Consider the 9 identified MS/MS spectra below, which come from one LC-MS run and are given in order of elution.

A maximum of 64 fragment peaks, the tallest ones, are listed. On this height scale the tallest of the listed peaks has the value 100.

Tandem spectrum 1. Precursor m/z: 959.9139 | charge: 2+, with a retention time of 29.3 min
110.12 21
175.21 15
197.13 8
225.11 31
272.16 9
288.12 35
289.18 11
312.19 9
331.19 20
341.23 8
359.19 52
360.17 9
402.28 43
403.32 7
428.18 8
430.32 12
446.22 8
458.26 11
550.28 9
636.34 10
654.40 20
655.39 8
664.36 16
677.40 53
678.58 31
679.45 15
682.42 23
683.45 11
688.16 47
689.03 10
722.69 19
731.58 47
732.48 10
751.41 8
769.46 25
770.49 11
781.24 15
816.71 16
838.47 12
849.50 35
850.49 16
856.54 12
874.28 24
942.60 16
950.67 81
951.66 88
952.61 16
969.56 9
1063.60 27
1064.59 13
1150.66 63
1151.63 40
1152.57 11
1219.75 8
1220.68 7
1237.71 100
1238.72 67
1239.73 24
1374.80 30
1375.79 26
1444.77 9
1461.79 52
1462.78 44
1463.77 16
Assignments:
175.21 → y1
402.28 → y3
677.40 → y5
849.50 → y7
950.67 → y8
1063.60 → y9
1150.66 → y10
1237.71 → y11
1374.80 → y12
688.16 → y12 2+
1461.79 → y13
731.58 → y13 2+
781.24 → y14 2+
816.71 → y15 2+
874.28 → y16 2+
288.12 → b3
359.19 → b4
458.26 → b5
682.42 → b7
769.46 → b8
856.54 → b9
969.56 → b10
1219.75 → y11-H2O
1444.77 → y13-NH3
722.69 → y13-H2O 2+
341.23 → b4-H2O
664.36 → b7-H2O
751.41 → b8-H2O
838.47 → b9-H2O
331.19 → a4
430.32 → a5
654.40 → a7
110.12 → immonium H
360.17 → b4 isotope
403.32 → y3 isotope
678.58 → y5 isotope
683.45 → b7 isotope
770.49 → b8 isotope
850.49 → y7 isotope
1064.59 → y9 isotope
1151.63 → y10 isotope
1238.72 → y11 isotope
1375.79 → y12 isotope
1462.78 → y13 isotope
First choice: GDDAVSHSSITGDC[Carbamidomethyl]DLNR 99%

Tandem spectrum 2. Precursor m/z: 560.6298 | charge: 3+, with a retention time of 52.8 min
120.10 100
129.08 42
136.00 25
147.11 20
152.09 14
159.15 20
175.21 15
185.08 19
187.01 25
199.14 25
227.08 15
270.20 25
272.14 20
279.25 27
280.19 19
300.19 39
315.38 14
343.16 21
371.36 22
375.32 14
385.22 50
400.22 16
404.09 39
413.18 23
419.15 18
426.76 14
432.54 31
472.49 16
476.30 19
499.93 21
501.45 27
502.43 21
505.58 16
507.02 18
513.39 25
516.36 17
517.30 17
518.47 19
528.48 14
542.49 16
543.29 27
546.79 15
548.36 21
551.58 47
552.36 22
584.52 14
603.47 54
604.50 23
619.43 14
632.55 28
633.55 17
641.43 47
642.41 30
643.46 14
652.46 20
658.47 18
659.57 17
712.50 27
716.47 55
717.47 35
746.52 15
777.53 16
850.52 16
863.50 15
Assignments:
175.21 → y1
400.22 → y3
513.39 → y4
641.43 → y6
712.50 → y7
528.48 → y10 2+
300.19 → b3
159.15 → a2
272.14 → y2 or a3
First choice: DALVPEQSQAGALQPR 90%

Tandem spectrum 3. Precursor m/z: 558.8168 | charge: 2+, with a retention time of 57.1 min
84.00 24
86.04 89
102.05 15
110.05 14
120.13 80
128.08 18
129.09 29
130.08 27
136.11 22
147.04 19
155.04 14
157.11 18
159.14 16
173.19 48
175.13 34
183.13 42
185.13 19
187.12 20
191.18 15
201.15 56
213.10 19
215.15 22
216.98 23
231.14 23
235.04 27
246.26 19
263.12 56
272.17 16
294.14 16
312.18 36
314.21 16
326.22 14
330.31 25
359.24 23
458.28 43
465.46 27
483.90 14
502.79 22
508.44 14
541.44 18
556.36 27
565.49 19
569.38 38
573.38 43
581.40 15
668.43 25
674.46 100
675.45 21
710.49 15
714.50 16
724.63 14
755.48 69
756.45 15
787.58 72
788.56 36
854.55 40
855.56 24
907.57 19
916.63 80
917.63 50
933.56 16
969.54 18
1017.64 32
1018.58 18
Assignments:
175.13 → y1
246.26 → y2
359.24 → y3
458.28 → y4
573.38 → y5
674.46 → y6
787.58 → y7
916.63 → y8
1017.64 → y9
201.15 → b2
330.31 → b3
157.11 → y1-H2O
556.36 → y5-NH3
183.13 → b2-H2O
312.18 → b3-H2O
173.19 → a2
86.04 → immonium L/I
675.45 → y6 isotope
788.56 → y7 isotope
917.63 → y8 isotope
1018.58 → y9 isotope
First choice: VTELTDVLAR 99%

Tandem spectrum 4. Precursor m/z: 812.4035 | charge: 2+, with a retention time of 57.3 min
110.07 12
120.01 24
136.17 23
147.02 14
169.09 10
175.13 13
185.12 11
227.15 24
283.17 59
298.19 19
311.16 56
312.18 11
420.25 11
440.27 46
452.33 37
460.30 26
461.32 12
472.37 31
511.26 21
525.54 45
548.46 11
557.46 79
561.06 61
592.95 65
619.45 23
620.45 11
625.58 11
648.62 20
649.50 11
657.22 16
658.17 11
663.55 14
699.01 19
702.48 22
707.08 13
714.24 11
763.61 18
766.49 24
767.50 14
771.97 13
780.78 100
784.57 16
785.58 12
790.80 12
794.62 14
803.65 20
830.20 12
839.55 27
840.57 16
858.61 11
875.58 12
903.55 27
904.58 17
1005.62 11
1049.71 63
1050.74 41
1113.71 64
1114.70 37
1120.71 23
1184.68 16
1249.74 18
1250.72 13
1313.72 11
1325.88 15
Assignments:
175.13 → y1
472.37 → y4
619.45 → y5
766.49 → y6
903.55 → y7
452.33 → y7 2+
1113.71 → y9
557.46 → y9 2+
1184.68 → y10
592.95 → y10 2+
1313.72 → y11
311.16 → b2
440.27 → b3
511.26 → b4
858.61 → b7
1005.62 → b8
1249.74 → b10
625.58 → b10 2+
283.17 → a2
803.65 → parent-H2O 2+
110.07 → immonium H
136.17 → immonium Y
620.45 → y5 isotope
767.50 → y6 isotope
904.58 → y7 isotope
1114.70 → y9 isotope
1250.72 → b10 isotope
First choice: FYEAPIHM[Oxidation]FPVTR 99%

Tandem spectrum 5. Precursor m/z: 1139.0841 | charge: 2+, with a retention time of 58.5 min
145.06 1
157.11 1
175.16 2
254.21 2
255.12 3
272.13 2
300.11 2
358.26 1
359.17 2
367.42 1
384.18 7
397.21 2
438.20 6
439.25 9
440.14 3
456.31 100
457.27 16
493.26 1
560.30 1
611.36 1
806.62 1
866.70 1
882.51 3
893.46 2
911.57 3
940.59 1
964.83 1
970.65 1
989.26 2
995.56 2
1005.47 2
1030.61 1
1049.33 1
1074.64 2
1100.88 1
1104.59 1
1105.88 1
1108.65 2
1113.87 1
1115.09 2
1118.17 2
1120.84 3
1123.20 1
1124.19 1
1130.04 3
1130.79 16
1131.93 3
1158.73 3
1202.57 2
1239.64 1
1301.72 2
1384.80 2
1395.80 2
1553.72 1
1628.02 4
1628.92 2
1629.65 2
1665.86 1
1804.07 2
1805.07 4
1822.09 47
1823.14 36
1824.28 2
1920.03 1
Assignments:
175.16 → y1
882.51 → y10
995.56 → y11
1158.73 → y12
1628.02 → y17
1822.09 → y19
911.57 → y19 2+
456.31 → b4
1395.80 → b13
255.12 → y2-NH3
397.21 → y4-NH3
1804.07 → y19-H2O
1805.07 → y19-NH3
438.20 → b4-H2O
439.25 → b4-NH3
1130.04 → parent-H2O 2+
440.14 → b4-NH3 isotope
457.27 → b4 isotope
1628.92 → y17 isotope
1823.14 → y19 isotope
First choice: RPSDPPGVSPEYLPGVSAGAAPR 90%

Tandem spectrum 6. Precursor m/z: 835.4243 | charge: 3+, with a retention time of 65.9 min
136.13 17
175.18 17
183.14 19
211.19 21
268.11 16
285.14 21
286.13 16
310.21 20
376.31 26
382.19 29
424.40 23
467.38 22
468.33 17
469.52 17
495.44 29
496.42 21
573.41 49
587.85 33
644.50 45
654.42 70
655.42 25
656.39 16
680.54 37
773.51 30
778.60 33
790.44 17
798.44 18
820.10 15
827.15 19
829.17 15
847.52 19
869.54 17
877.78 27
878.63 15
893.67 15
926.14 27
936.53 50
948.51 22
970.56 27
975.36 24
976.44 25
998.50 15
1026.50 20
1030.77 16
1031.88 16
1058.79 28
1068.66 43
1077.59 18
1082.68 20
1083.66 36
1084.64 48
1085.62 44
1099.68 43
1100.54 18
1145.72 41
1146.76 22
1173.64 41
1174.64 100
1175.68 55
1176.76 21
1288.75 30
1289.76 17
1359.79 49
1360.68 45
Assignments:
175.18 → y1
573.41 → y7
644.50 → y8
773.51 → y9
936.53 → y10
1099.68 → y11
1359.79 → y13
680.54 → y13 2+
829.17 → y16 2+
877.78 → y17 2+
926.14 → y18 2+
654.42 → b6
376.31 → b7 2+
1058.79 → b10
1145.72 → b11
1082.68 → y11-NH3
820.10 → y16-H2O 2+
136.13 → immonium Y
655.42 → b6 isotope
1100.54 → y11 isotope
1146.76 → b11 isotope
1360.68 → y13 isotope
First choice: ERVTPAPPPISPYYYEAGGAGGVR 99%

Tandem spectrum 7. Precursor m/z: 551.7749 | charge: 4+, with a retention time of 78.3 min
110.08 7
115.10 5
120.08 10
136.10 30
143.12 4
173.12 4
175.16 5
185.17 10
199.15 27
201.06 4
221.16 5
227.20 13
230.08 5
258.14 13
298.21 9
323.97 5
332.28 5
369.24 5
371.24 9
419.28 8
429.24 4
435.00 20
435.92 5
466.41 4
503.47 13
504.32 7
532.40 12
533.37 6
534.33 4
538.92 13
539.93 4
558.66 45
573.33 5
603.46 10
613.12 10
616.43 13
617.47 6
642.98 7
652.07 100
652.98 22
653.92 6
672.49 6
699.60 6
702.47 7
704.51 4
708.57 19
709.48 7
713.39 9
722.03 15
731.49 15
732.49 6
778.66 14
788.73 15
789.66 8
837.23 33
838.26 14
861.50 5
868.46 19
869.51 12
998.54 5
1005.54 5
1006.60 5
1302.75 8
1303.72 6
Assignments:
175.16 → y1
616.43 → y4
731.49 → y5
868.46 → y6
1005.54 → y7
503.47 → y7 2+
538.92 → y8 2+
603.46 → y9 2+
1302.75 → y10
652.07 → y10 2+
708.57 → y11 2+
788.73 → y12 2+
837.23 → y13 2+
558.66 → y13 3+
227.20 → b2
298.21 → b3
369.24 → b4
185.17 → b4 2+
532.40 → b5
713.39 → y5-H2O
642.98 → y10-H2O 2+
699.60 → y11-H2O 2+
1006.60 → b17-H2O 2+
199.15 → a2
435.00 → y6 2+ or y10 3+
110.08 → immonium H
120.08 → immonium F
136.10 → immonium Y
617.47 → y4 isotope
732.49 → y5 isotope
869.51 → y6 isotope
1303.72 → y10 isotope
First choice: LLAAYPC[Carbamidomethyl]LPEAHHDFFFR 99%

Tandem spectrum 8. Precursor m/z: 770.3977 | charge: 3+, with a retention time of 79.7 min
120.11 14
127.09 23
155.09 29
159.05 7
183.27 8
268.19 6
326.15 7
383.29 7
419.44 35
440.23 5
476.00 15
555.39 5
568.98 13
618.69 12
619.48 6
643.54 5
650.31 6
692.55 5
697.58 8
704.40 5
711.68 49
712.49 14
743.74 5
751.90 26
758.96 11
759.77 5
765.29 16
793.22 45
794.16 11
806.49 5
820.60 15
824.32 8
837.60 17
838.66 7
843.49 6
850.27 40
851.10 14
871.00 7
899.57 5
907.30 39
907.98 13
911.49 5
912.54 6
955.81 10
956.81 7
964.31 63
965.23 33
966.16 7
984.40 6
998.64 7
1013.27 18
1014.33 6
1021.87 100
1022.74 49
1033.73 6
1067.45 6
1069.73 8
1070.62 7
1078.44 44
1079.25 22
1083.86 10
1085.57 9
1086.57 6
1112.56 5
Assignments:
837.60 → y7
419.44 → y7 2+
476.00 → y8 2+
568.98 → y9 2+
618.69 → y10 2+
711.68 → y12 2+
793.22 → y13 2+
850.27 → y14 2+
907.30 → y15 2+
964.31 → y16 2+
1021.87 → y17 2+
1078.44 → y18 2+
155.09 → b2
268.19 → b3
383.29 → b4
820.60 → y7-NH3
127.09 → a2
159.05 → immonium W
838.66 → y7 isotope
First choice: GPLDNNNYGEVWLPIQARPR 99%

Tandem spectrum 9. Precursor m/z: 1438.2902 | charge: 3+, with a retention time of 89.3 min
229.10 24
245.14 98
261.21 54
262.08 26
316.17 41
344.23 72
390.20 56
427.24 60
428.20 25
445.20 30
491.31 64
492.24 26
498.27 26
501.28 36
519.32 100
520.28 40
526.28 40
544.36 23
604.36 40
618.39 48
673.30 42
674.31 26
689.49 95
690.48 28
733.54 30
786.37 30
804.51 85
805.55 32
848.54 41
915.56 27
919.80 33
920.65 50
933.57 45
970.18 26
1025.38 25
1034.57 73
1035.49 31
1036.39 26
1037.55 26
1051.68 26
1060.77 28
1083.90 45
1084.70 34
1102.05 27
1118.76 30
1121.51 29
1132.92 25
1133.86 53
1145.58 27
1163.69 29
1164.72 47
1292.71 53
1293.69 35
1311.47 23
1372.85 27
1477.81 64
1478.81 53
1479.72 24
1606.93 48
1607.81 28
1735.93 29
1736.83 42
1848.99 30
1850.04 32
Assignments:
261.21 → y3
390.20 → y4
519.32 → y5
618.39 → y6
689.49 → y7
1034.57 → y10
1163.69 → y11
1292.71 → y12
1477.81 → y14
1606.93 → y15
1735.93 → y16
1848.99 → y17
445.20 → b4
544.36 → b5
1133.86 → b20 2+
1145.58 → y11-H2O
1060.77 → b19-H2O 2+
804.51 → y8 or b7
915.56 → b8-H2O or y9-H2O
933.57 → y9 or b8
520.28 → y5 isotope
690.48 → y7 isotope
1035.49 → y10 isotope
1293.69 → y12 isotope
1478.81 → y14 isotope
1607.81 → y15 isotope
1850.04 → y17 isotope
First choice: EAPM[Oxidation]VM[Oxidation]IEDSADEEDKTDVEVVIEEGQEETEDAVEEGGK 90%

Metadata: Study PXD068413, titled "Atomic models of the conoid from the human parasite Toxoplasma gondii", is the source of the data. The sample under study is from Toxoplasma gondii. Isolated conoid preparation run on 12% Bis-Tris SDS-PAGE, lanes cut into three sections and pooled, in-gel trypsin digestion; 2 h gradient on C18 CSH nanocolumn, Orbitrap Eclipse OT-IT-HCD. Proteins were proteolysed with trypsin. Recorded on Orbitrap Eclipse. Expect fragment mass errors of up to 0.5 m/z.